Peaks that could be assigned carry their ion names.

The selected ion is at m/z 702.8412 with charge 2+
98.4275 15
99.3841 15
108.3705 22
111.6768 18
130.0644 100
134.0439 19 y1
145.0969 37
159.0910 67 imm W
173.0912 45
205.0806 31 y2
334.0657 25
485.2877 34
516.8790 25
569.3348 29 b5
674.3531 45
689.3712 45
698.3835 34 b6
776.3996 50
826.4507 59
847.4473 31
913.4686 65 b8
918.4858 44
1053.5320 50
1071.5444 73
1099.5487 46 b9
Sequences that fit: {"VRDVVEQSWTAD": 0.99}
Modifications: none | Theoretical neutral mass: 1403.6681 Da | Precursor error: -0.2 ppm | Matched intensity: 29% | Bond coverage: 6 of 11 | Protein match: Ubiquitin-conjugating enzyme E2 1 (UBC1, P25865) | Measured neutral mass: 1403.668 Da

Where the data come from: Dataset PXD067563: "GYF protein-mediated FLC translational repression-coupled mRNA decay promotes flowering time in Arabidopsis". Material from Arabidopsis thaliana was analysed. The sample: material: seedlings; time: 1 week old; genotype: wild type; treatment: GFP-Trap pull-down; extract: GFP-Trap immunoprecipitate, on-bead digest. Enzyme: trypsin. MS/MS on Orbitrap Eclipse, fragmentation by HCD.